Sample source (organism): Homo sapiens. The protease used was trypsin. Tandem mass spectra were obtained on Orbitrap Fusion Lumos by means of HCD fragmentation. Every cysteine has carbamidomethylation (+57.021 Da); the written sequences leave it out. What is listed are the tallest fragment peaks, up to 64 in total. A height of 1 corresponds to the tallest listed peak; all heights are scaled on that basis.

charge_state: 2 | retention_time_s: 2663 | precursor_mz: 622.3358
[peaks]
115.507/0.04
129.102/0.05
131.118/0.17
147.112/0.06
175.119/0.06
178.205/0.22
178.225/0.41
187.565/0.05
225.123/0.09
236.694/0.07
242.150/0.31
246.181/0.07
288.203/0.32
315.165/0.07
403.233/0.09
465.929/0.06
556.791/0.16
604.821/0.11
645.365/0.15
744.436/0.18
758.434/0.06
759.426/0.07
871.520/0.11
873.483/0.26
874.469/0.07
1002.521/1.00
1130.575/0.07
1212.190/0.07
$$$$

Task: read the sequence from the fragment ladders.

Neutral mass 1242.657 Da (precursor m/z 622.3358, 2+).

With water plus a proton (19.018) as the starting point, the y ladder from the C-terminus reads:
y1 175.119: +156.101 = R
y2 288.203: +113.084 = L/I
y3 403.233: +115.030 = D
y? 645.365: +242.132 = a gap, perhaps E + L/I, or K + N
y? 744.436: +99.071 = V
y? 873.483: +129.047 = E
y? 1002.521: +129.038 = E
y? 1130.575: +128.054 = Q
From the last y ion to the intact peptide (MH+): 113.09 = L/I

These steps get as far as LQEEV<gap 242.132>DLR, leaving the gaps open. I and L are not distinguished.

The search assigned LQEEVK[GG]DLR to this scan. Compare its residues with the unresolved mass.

242.132: K[GG], 242.138 by calculation
Total: 1242.657 Da calculated, 1242.657 Da from the precursor.

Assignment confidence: 99%
Fragment ions:
mz,ion
175.119,y1
288.203,y2
403.233,y3
645.365,y4
744.436,y5
873.483,y6
1002.521,y7
1130.575,y8
242.150,b2
556.791,y8-H2O^2
225.123,b2-NH3